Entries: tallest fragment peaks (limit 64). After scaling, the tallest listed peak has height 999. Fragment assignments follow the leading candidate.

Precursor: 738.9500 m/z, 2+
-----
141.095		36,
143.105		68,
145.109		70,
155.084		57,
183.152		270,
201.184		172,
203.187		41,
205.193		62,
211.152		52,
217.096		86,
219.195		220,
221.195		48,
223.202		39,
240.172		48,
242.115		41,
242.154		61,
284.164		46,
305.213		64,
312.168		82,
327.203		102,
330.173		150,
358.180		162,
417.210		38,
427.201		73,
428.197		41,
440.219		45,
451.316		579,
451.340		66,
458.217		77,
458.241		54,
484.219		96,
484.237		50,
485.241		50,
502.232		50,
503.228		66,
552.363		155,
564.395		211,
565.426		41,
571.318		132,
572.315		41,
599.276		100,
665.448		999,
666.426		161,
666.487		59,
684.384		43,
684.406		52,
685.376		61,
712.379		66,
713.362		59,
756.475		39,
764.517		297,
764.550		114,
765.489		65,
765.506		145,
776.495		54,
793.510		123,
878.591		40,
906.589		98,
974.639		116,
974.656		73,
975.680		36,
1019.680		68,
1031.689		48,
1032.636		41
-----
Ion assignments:
451.316,y1 +K(itraq8)
552.363,y2 +T
665.448,y3 +L
793.510,y4 +Q
906.589,y5 +L
1019.680,y6 +L
458.217,b4
571.318,b5 +L
684.384,b6 +L
776.495,y4-NH3
440.219,b4-H2O
305.213,intact tag
Plausible peptides:
* (ac)-SSLQLLQLTK(itraq8) | very strong
Monoisotopic mass: 1475.8866 Da
Precursor mass error: -0.8 ppm
Intensity explained: 36%
Bonds covered: 6 of 9
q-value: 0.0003
Precursor neutral mass: 1475.885 Da

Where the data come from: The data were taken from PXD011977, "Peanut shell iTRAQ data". The sample derives from Arachis hypogaea. The peptides result from digestion with trypsin. Spectra were acquired on TripleTOF 5600.